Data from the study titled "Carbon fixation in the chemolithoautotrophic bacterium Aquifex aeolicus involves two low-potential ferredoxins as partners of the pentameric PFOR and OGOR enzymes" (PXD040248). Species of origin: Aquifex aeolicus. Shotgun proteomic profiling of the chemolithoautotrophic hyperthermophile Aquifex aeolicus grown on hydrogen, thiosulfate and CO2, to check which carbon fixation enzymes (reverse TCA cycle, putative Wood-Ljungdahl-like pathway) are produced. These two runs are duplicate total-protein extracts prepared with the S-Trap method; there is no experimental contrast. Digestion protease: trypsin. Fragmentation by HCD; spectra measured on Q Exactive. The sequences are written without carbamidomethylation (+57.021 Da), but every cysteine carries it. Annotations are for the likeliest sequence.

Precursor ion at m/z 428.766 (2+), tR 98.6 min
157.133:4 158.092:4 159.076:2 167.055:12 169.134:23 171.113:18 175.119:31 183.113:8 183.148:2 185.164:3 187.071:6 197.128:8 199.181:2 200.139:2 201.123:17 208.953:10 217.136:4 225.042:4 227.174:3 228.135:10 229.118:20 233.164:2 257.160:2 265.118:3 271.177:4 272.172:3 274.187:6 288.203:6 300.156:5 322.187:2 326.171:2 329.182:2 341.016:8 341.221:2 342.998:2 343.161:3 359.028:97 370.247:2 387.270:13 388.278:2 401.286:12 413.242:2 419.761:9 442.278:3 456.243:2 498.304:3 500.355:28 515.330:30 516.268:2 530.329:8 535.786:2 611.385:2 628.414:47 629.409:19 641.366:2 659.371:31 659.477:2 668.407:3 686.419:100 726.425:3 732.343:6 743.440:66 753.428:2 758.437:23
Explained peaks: y1 +R (175.12), y2 +I (288.20), y3 +L (401.29), y4 +N (515.33), y5 +I (628.41), y6 +D (743.44), b2 +ID (229.12), b4 +IN (456.24), y1-NH3 (158.09), y2-NH3 (271.18), y4-NH3 (498.30), y5-NH3 (611.39), a2 (201.12), precursor-H2O++ (419.76), internal-INL (341.22), internal-DIN (343.16)
Suggested sequence: IDINLIR
Assignment confidence: 99%
Alternatives: none found
Formula: C38H69N11O11 | Calculated mass: 855.5178 Da | Share of listed intensity explained: 34% | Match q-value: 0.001 | Protein match: Serine--tRNA ligase (serS, O66647) | Organism: Aquifex aeolicus | Measured neutral mass: 855.517 Da